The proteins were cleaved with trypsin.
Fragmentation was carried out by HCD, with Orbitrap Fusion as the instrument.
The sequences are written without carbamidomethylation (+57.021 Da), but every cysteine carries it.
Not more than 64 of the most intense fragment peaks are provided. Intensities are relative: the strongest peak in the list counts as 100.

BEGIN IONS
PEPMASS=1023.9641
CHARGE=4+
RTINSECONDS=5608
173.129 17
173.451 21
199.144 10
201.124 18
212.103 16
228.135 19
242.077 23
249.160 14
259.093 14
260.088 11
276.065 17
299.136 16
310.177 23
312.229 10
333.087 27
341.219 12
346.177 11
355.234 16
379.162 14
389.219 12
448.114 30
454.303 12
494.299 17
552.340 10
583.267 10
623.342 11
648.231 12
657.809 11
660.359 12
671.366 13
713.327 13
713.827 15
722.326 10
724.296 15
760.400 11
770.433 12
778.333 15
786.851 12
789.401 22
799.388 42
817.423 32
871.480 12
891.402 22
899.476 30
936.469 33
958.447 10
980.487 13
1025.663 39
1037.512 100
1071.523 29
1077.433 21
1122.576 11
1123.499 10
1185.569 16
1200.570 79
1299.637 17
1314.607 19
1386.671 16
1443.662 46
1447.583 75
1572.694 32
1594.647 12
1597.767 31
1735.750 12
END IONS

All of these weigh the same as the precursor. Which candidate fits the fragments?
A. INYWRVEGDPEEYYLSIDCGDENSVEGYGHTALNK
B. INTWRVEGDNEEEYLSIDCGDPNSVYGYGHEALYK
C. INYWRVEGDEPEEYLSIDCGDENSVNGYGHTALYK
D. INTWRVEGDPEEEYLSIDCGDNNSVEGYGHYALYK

B: INTWRVEGDNEEEYLSIDCGDPNSVYGYGHEALYK. Matches among the b and y ions: 1 for A, 25 for B, 3 for C and 11 for D.

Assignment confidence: confident, 99%
Annotation: 310.18 [y2], 494.30 [y4], 623.34 [y5], 760.40 [y6], 817.42 [y7], 980.49 [y8], 1037.51 [y9], 1200.57 [y10], 1299.64 [y11], 1386.67 [y12], 1597.77 [y14], 799.39 [y14++], 228.14 [b2], 671.37 [b5], 770.43 [b6], 899.48 [b7], 1071.52 [b9], 1185.57 [b10], 1314.61 [b11], 657.81 [b11++], 1443.66 [b12], 722.33 [b12++], 1572.69 [b13], 786.85 [b13++], 1735.75 [b14], 713.33 [b12-H2O++], 778.33 [b13-NH3++], 871.48 [a7], 173.13 [LS-CO internal], 201.12 [LS internal], 212.10 [PN internal], 259.09 [EE internal], 276.07 [DC internal], 299.14 [PNS internal], 333.09 [DCG internal], 448.11 [DCGD internal], 713.83 [b12-H2O++ iso1]